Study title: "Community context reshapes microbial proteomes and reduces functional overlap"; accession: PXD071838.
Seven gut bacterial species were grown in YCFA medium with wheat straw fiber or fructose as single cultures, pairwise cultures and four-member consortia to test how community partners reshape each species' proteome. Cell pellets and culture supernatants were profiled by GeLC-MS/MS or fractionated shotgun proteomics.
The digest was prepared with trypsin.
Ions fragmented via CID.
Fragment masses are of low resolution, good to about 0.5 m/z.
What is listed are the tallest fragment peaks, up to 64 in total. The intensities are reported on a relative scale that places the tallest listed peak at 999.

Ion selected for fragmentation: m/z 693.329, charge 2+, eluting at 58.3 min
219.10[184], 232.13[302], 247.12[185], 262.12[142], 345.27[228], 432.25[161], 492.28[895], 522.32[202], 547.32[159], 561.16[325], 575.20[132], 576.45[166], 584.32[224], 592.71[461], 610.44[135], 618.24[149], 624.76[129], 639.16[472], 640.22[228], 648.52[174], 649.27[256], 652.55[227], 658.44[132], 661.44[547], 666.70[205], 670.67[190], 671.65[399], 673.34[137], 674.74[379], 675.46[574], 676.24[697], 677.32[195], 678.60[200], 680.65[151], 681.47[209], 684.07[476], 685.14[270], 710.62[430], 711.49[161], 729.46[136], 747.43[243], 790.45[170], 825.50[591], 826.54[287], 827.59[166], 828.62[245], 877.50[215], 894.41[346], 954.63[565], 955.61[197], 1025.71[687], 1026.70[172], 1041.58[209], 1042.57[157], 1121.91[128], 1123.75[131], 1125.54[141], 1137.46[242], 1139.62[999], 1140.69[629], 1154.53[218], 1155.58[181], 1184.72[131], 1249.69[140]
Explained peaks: 1139.62 (y10), 492.28 (y4), 676.24 (b6), 1025.71 (y9), 1140.69 (y10 isotope), 825.50 (y7), 954.63 (y8), 684.07 (precursor-18^2), 639.16 (y5), 710.62 (y6), 894.41 (b8), 561.16 (b5), 232.13 (y2), 826.54 (y7 isotope), 747.43 (b7), 1137.46 (b10-17), 345.27 (y3), 640.22 (y5 isotope), 1154.53 (b10), 877.50 (b8-17), 1041.58 (b9), 955.61 (y8 isotope), 677.32 (b6 isotope), 247.12 (b2), 219.10 (a2), 1155.58 (b10 isotope), 1026.70 (y9 isotope), 711.49 (y6 isotope), 432.25 (b4), 1042.57 (b9 isotope), 729.46 (b7-18), 658.44 (b6-18)
Peptide candidates:
1) M(+15.99)VNAEDAFFIGR	0.99
Mods: oxidation on M1
Chemical formula: C61H92N16O19S
Explained intensity: 61%
Bond coverage: 9 of 11
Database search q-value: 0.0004
Organism: Butyrivibrio fibrisolvens
Order taken from the database: M1-V2, G11-R12